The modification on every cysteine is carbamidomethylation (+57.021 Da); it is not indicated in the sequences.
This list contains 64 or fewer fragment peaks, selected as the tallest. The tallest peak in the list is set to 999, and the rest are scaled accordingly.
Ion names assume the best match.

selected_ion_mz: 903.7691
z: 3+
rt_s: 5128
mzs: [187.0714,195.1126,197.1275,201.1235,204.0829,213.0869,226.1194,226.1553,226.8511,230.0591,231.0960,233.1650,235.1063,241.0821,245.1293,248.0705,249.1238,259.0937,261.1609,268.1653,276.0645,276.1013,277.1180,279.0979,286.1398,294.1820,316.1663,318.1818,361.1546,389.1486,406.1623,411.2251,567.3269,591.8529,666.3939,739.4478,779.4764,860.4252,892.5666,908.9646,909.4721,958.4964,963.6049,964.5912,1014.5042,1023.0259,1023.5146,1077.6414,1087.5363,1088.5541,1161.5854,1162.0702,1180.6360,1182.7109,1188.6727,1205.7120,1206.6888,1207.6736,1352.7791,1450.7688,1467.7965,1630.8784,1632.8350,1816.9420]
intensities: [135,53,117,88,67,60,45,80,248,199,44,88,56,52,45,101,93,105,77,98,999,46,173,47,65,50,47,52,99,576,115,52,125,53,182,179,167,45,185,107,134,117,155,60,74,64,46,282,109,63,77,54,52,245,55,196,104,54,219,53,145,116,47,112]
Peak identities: 187.0714 (int. GE) | 231.0960 (int. EE-CO) | 233.1650 (int. LF-CO) | 241.0821 (int. EE-H2O) | 248.0705 (a2) | 249.1238 (int. FE-CO) | 259.0937 (int. EE) | 261.1609 (int. LF) | 276.0645 (b2) | 277.1180 (int. FE) | 279.0979 (int. YD) | 286.1398 (int. EVG) | 361.1546 (a3) | 389.1486 (b3) | 406.1623 (int. FEE) | 411.2251 (y3) | 567.3269 (y4) | 666.3939 (y5) | 779.4764 (y6) | 892.5666 (y7) | 908.9646 (y15++) | 909.4721 (y15++ isotope) | 958.4964 (y16++) | 963.6049 (y8) | 1014.5042 (y17-NH3++) | 1023.0259 (y17++) | 1077.6414 (y9) | 1087.5363 (y18++) | 1188.6727 (y10-NH3) | 1205.7120 (y10) | 1352.7791 (y11) | 1450.7688 (y12-NH3) | 1467.7965 (y12) | 1630.8784 (y13) | 1816.9420 (y15)
Likeliest peptide: CDLFEEVGEYDFQNALIVRYTK
Confidence: very strong, 99%
PTMs: only the fixed ones
Theoretical neutral mass: 2708.2792 Da
Error: +2.3 ppm
Intensity explained: 69%
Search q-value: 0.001
Protein: Albumin (ALB, P35747)
Measured neutral mass: 2708.285 Da
Termini: one end was not made by the enzyme

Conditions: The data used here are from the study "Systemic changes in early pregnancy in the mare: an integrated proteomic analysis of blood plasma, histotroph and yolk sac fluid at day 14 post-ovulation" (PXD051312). The sample analysed here came from Equus caballus. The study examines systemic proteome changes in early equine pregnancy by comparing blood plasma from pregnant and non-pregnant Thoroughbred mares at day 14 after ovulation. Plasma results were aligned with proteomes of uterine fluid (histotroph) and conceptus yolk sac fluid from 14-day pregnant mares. Conditions of this sample: health: non-pregnant; time: day 14 post-ovulation. Digestion: trypsin. Fragmentation technique: HCD.